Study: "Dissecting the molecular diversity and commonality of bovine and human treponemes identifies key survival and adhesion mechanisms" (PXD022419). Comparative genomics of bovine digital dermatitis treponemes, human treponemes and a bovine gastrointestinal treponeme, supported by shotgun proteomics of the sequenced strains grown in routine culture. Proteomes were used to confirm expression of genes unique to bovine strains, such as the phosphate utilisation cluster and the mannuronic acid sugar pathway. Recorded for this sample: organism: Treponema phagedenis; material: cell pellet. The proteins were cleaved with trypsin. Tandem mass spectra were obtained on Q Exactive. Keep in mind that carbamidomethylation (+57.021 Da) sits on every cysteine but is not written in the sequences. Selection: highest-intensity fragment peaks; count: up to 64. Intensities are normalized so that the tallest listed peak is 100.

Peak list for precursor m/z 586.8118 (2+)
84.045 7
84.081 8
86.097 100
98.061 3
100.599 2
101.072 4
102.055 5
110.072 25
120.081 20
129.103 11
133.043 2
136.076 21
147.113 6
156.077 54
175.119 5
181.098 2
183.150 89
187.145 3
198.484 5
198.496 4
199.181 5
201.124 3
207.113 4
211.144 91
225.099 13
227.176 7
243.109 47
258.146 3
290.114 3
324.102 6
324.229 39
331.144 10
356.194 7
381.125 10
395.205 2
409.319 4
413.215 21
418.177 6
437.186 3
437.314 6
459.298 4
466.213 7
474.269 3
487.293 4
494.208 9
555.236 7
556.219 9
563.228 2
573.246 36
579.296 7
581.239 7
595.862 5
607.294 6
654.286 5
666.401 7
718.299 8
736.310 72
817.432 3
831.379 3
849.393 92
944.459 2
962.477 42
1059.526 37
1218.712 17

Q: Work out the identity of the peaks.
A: 86.097 L/I immonium, 849.393 y7, 211.144 b2, 183.150 a2, 736.310 y6, 156.077 y1, 243.109 y2, 962.477 y8, 324.229 b3, 1059.526 y9, 573.246 y5, 110.072 H immonium, 136.076 Y immonium, 413.215 y4, 225.099 y2-H2O, 381.125 int(YCG), 331.144 int(CGL), 494.208 int(LYCG), 718.299 y6-H2O, 227.176 int(LL), 356.194 y3, 555.236 y5-H2O, 324.102 int(YC), 418.177 int(CGLS), 437.314 b4, 199.181 int(LL-CO), 409.319 a4, 487.293 int(PLLY), 201.124 int(LS), 817.432 b7, 258.146 int(GLS), 437.186 int(LYC), 831.379 y7-H2O, 944.459 y8-H2O, 395.205 y4-H2O, 133.043 C(cam) immonium

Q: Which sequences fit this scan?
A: LPLLYCGLSH
ID confidence: 0.99